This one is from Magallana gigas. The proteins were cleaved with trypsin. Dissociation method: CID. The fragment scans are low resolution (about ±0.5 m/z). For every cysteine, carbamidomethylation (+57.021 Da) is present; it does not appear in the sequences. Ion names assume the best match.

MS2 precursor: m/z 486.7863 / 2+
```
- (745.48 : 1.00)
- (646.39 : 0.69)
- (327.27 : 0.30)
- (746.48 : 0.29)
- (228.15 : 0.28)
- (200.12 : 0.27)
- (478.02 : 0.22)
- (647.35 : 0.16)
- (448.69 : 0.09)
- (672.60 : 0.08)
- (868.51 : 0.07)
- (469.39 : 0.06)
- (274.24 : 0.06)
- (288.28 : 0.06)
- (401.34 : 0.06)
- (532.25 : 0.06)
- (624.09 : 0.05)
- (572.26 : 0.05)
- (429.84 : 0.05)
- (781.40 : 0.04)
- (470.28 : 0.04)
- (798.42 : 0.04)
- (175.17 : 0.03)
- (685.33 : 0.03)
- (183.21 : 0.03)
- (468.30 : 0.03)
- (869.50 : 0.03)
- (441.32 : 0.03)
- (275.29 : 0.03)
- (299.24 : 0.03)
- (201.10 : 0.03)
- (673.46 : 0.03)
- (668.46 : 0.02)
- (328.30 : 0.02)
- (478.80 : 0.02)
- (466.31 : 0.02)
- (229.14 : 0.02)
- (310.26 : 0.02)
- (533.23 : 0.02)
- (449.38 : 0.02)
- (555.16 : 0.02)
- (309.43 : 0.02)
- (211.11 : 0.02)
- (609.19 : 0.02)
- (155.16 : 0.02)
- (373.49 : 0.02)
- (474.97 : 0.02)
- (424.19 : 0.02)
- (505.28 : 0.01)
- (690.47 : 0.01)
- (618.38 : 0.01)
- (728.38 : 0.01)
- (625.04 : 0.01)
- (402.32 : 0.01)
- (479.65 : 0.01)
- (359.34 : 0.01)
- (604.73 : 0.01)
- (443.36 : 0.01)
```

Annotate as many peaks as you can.
- y1, 175.17
- y2, 288.28
- y3, 401.34
- y4, 532.25
- y5, 646.39
- y6, 745.48
- y7 2+, 429.84
- b2, 228.15
- b3, 327.27
- b4, 441.32
- b5, 572.26
- b6, 685.33
- b7, 798.42
- b6-NH3, 668.46
- b7-NH3, 781.40
- a2, 200.12
- a3, 299.24
- parent-H2O 2+, 478.02
- y3 isotope, 402.32
- y4 isotope, 533.23
- y5 isotope, 647.35
- y6 isotope, 746.48

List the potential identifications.
NLVNMILR
Confidence: 0.99

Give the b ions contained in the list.
b2, b3, b4, b5, b6 and b7.

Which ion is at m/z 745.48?
m/z 745.48 is due to y6, that is, the last 6 residues (VNMILR), charge 1+.